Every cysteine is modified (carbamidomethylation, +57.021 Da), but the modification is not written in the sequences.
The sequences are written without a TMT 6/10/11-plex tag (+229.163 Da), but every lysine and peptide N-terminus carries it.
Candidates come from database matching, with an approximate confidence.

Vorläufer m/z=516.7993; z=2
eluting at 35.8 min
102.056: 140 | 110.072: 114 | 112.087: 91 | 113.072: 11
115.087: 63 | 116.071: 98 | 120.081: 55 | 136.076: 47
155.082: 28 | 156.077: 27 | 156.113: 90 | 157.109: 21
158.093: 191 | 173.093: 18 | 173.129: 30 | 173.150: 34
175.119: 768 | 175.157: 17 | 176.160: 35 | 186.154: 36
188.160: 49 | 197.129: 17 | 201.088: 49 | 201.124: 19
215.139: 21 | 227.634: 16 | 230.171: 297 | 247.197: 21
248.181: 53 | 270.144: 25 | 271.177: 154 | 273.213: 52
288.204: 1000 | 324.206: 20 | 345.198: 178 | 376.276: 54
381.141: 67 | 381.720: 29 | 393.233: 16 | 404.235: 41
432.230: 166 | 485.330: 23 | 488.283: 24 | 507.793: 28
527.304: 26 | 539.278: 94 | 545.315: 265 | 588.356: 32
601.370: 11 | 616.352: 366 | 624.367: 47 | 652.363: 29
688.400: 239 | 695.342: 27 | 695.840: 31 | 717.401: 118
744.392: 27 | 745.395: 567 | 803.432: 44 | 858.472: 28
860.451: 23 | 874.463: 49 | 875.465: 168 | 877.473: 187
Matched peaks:
y1	175.119
y2	288.204
y4	488.283
y5	601.370
y6	688.400
b1	345.198
b2	432.230
b3	545.315
b4	616.352
b5	745.395
b6	858.472
y1-H2O	157.109
y1-NH3	158.093
y2-NH3	271.177
b3-H2O	527.304
a2	404.235
a4	588.356
a5	717.401
precursor-H2O++	507.793
int AE-CO	173.093
int SI-CO	173.129
int AE	201.088
int SI	201.124
imm E	102.056
imm R-NH3	112.087
intact tag	230.171
Sequences that fit:
* DSIAEIR (98%)
Modified residues: only the fixed ones
Molecular formula: C41[13C]4H78N11[15N]O15
Monoisotopic mass: 1031.5814 Da
From protein: Cohesin subunit SA (STAG2, A0A669B3P9)
Location: 299-305
Observed mass: 1031.584 Da
Stretches of unproven order: none

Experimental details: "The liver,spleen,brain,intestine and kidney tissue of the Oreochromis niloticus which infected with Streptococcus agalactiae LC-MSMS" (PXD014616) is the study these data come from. The biological material was derived from Oreochromis niloticus niloticus. Recorded for this sample: fraction: 5. The digesting enzyme was trypsin. MS instrument: Q Exactive | fragmentation: HCD.